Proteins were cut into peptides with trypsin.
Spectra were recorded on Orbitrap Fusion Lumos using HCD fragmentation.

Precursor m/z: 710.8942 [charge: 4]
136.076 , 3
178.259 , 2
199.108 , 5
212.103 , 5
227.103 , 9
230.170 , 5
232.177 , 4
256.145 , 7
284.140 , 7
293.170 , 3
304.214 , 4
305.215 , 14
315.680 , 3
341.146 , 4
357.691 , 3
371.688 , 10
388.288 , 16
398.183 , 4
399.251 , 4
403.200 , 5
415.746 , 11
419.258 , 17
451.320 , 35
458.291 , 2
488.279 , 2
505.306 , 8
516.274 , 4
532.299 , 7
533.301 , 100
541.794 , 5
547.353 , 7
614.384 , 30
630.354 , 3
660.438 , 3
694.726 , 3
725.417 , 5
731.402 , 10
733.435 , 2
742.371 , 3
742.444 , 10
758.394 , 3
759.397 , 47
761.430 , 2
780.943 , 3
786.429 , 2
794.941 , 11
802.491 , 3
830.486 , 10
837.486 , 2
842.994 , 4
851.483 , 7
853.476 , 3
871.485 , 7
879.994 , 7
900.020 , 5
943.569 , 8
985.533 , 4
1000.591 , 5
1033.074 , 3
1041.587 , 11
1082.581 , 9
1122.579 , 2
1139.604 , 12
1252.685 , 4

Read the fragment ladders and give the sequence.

The precursor m/z of 710.8942 at charge 4+ translates to a neutral mass of 2839.548 Da.

With water plus a proton (19.018) as the starting point, the y ladder from the C-terminus reads:
y1 451.320: +432.302 = K(+304.21)
y2 614.384: +163.064 = Y
y3 742.444: +128.060 = Q
y4 871.485: +129.041 = E
y5 985.533: +114.048 = N
y6 1082.581: +97.048 = P
y7 1139.604: +57.023 = G
y8 1252.685: +113.081 = L/I
Mass difference, last y ion to MH+: 1587.87 = residues not identified by this step

b-ion series, N-terminus onward, starting at 1.007 (a proton):
b1 419.258: +418.251 = N with the terminal +304.21
b2 533.301: +114.043 = N
b3 630.354: +97.053 = P
b4 759.397: +129.043 = E

b 759.397 plus y 1252.685 differs from the neutral mass plus two protons by 829.48 = residues not identified by this step

Reading, N- to C-terminus: (tmtpro)-NNPE{829.48}LGPNEQYK(tmtpro) (unresolved stretches are given as masses). Mass does not tell L from I, so L stands for either.

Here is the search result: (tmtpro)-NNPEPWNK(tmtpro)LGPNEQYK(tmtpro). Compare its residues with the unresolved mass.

829.48: PWNK(tmtpro), 829.477 by calculation
The peptide's calculated mass is 2839.544 Da.

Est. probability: 0.99
Ions assigned: {"533.30": "b2", "759.40": "b4", "451.32": "y1", "614.38": "y2", "419.26": "b1", "305.22": "tag ion", "1139.60": "y7", "1041.59": "y12(2+)", "794.94": "b8(2+)", "830.49": "internal PWNK(tmtpro)", "731.40": "a4", "742.44": "y3", "227.10": "internal PE", "1082.58": "y6", "505.31": "a2", "943.57": "internal PWNK(tmtpro)L", "547.35": "internal NK(tmtpro)", "851.48": "b9(2+)", "284.14": "internal PW", "871.49": "y4", "256.15": "internal PW-CO", "879.99": "b10(2+)", "1000.59": "internal PWNK(tmtpro)LG", "725.42": "y3-NH3", "212.10": "internal NP", "900.02": "y10(2+)", "199.11": "internal PE-CO", "541.79": "y6(2+)", "341.15": "internal NPE", "1252.69": "y8", "516.27": "b2-NH3", "842.99": "y9(2+)", "398.18": "internal PWN", "985.53": "y5", "136.08": "imm. Y", "1033.07": "y12-NH3(2+)", "660.44": "internal NK(tmtpro)L", "694.73": "y12(3+)", "742.37": "b4-NH3", "630.35": "b3", "853.48": "y4-H2O", "733.44": "internal WNK(tmtpro)", "1122.58": "y7-NH3", "786.43": "b8-NH3(2+)"}